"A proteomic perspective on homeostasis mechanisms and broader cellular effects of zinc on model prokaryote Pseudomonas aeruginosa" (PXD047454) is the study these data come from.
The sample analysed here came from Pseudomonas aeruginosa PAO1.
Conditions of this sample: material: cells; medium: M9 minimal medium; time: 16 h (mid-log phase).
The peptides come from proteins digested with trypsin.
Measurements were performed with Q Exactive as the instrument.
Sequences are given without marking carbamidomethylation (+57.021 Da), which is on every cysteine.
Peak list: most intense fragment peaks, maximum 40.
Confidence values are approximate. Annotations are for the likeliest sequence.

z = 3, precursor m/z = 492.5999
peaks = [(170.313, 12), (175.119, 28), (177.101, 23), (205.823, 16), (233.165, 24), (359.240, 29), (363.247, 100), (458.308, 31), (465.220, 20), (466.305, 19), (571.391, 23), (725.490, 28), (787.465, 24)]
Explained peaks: 175.119: y1; 359.240: y3; 458.308: y4; 571.391: y5; 787.465: y7; 177.101: a2
Ranked matches:
1. GFGGEQLSELVALR (high, 90%)
Calculated monoisotopic mass: 1474.7780 Da
Matched intensity: 42%
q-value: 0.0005
From protein: Dihydroorotase-like protein (pyrC', Q51551)
Residues: 130-143
Organism: Pseudomonas aeruginosa
Residues whose order the peaks leave open: G1-L7, S8-E9, A12-L13